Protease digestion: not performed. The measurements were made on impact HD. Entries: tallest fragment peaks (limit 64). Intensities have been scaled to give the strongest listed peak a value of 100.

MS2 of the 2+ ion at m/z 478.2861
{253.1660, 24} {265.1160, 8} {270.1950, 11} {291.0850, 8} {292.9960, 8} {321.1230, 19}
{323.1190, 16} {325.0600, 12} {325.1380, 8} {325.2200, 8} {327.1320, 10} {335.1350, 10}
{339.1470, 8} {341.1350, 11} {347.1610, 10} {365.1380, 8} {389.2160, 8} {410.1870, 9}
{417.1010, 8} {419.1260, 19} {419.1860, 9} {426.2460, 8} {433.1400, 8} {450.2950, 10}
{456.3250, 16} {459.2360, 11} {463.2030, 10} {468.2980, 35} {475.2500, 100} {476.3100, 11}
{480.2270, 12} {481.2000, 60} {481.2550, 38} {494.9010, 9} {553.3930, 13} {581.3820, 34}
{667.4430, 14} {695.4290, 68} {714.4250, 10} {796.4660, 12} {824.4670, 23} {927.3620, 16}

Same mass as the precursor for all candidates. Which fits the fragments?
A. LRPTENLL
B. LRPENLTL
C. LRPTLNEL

Chosen: C (LRPTLNEL). Counting the matched b and y ions gives 3 for A, 2 for B and 5 for C.

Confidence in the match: 99%
Explained peaks: 253.1660 b2-NH3 | 270.1950 b2 | 468.2980 b4 | 553.3930 a5 | 581.3820 b5 | 695.4290 b6 | 796.4660 a7 | 824.4670 b7